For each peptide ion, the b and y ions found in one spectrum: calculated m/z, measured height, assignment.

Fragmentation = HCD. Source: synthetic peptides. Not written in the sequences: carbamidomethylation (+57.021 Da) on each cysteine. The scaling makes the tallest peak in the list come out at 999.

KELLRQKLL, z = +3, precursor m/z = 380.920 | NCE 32
[768.4727]=999 <b_6>
[132.1019]=458 <y_1>
[770.5247]=303 <y_6>
[245.1860]=153 <y_2>
[448.7874]=114 <b_7^2+>
[506.8293]=104 <y_8^2+>
[384.7400]=100 <b_6^2+>
[442.3080]=76 <y_7^2+>
[896.5676]=54 <b_7>
[258.1448]=47 <b_2>
[505.3295]=35 <b_8^2+>
[320.7107]=26 <b_5^2+>
[371.2289]=24 <b_3>
[385.7660]=23 <y_6^2+>

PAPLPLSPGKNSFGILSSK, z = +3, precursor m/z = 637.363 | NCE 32
[766.4276]=999 <y_15^2+>
[169.0972]=409 <b_2>
[661.3591]=319 <y_13^2+>
[871.4960]=314 <y_17^2+>
[617.8431]=252 <y_12^2+>
[569.3168]=156 <y_11^2+>
[147.1128]=149 <y_1>
[1234.6790]=146 <y_12>
[321.1768]=122 <y_3>
[907.0145]=112 <y_18^2+>
[822.9696]=98 <y_16^2+>
[604.3665]=81 <y_6>
[234.1448]=80 <y_2>
[952.5098]=77 <y_9>
[266.1499]=76 <b_3>
[379.2340]=74 <b_4>
[838.4669]=67 <y_8>
[717.9012]=65 <y_14^2+>
[434.2609]=59 <y_4>
[1321.7111]=52 <y_13>
[161.0921]=23 <y_3^2+>

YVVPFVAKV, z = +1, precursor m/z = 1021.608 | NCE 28
[660.4079]=999 <y_6>
[606.3286]=234 <b_5>
[705.3970]=203 <b_6>
[759.4763]=151 <y_7>
[776.4341]=131 <b_7>
[263.1390]=124 <b_2>
[416.2867]=89 <y_4>
[317.2183]=88 <y_3>
[362.2074]=70 <b_3>
[246.1812]=53 <y_2>
[904.5291]=44 <b_8>
[459.2602]=41 <b_4>

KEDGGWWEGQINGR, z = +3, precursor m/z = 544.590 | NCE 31
[644.3475]=999 <y_6>
[459.2674]=468 <y_4>
[673.2940]=439 <b_6>
[346.1833]=364 <y_3>
[773.3900]=360 <y_7>
[859.3734]=330 <b_7>
[587.3260]=162 <y_5>
[187.0895]=120 <b_3^2+>
[232.1404]=87 <y_2>
[988.4159]=74 <b_8>
[487.2147]=61 <b_5>
[430.1903]=52 <b_7^2+>
[430.1932]=52 <b_4>
[175.1190]=51 <y_1>
[373.1718]=51 <b_3>
[1173.4960]=45 <b_10>
[959.4694]=28 <y_8>
[258.1448]=24 <b_2>
[1045.4374]=20 <b_9>
[480.2383]=10 <y_8^2+>
[337.1506]=9 <b_6^2+>
[322.6774]=8 <y_6^2+>
[494.7116]=7 <b_8^2+>
[230.1373]=7 <y_4^2+>
[294.1666]=5 <y_5^2+>

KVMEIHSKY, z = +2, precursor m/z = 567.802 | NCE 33
[907.4342]=999 <y_7>
[1006.5026]=487 <y_8>
[534.2671]=456 <y_4>
[477.2655]=342 <b_8^2+>
[310.1761]=324 <y_2>
[738.3967]=272 <b_6>
[825.4287]=257 <b_7>
[397.2082]=243 <y_3>
[647.3511]=165 <y_5>
[228.1707]=146 <b_2>
[776.3937]=143 <y_6>
[601.3378]=112 <b_5>
[182.0812]=78 <y_1>
[359.2112]=65 <b_3>
[488.2537]=54 <b_4>
[369.7020]=52 <b_6^2+>
[454.2207]=34 <y_7^2+>

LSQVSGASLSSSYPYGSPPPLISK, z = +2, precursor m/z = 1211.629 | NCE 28
[751.4713]=999 <y_7>
[1155.6409]=626 <y_11>
[1579.8003]=204 <y_15>
[1318.7042]=187 <y_12>
[1492.7682]=143 <y_14>
[1405.7362]=139 <y_13>
[654.4185]=130 <y_6>
[1779.9164]=103 <y_17>
[329.1819]=100 <b_3>
[643.3409]=91 <b_7>
[838.5033]=88 <y_8>
[428.2504]=87 <b_4>
[234.1448]=77 <y_2>
[730.3730]=76 <b_8>
[843.4570]=68 <b_9>
[895.5247]=65 <y_9>
[1692.8843]=65 <y_16>
[1671.7860]=56 <b_17>
[347.2289]=37 <y_3>
[147.1128]=32 <y_1>

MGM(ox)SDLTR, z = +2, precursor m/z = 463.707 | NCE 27
[795.3665]=999 <y_7>
[591.3097]=649 <y_5>
[738.3451]=281 <y_6>
[189.0692]=235 <b_2>
[369.6762]=217 <y_6^2+>
[389.2507]=154 <y_3>
[504.2776]=151 <y_4>
[336.1046]=101 <b_3>
[398.1869]=100 <y_7^2+>
[276.1666]=91 <y_2>
[175.1190]=74 <y_1>
[538.1636]=19 <b_5>
[423.1367]=17 <b_4>
[651.2477]=10 <b_6>

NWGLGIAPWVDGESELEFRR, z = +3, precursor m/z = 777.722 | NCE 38
[561.7805]=999 <y_9^2+>
[301.1295]=764 <b_2>
[810.3943]=673 <y_13^2+>
[175.1190]=444 <y_1>
[358.1510]=435 <b_3>
[930.9656]=434 <y_16^2+>
[1016.0184]=395 <y_18^2+>
[845.9128]=382 <y_14^2+>
[1122.5538]=254 <y_9>
[478.2885]=230 <y_3>
[761.8679]=121 <y_12^2+>
[987.5076]=113 <y_17^2+>
[668.8282]=110 <y_11^2+>
[720.4152]=88 <y_5>
[936.4897]=83 <y_7>
[902.4548]=75 <y_15^2+>
[468.7485]=58 <y_7^2+>
[1237.5808]=57 <y_10>
[1336.6492]=54 <y_11>
[619.2940]=41 <y_10^2+>

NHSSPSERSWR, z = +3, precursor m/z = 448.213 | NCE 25
[448.2045]=999 <b_8^2+>
[546.2651]=408 <y_9^2+>
[252.1091]=93 <b_2>
[502.7491]=60 <y_8^2+>
[459.2330]=24 <y_7^2+>
[175.1190]=14 <y_1>
[302.6693]=9 <y_4^2+>
[339.1411]=9 <b_3>
[614.7945]=8 <y_10^2+>
[361.1983]=4 <y_2>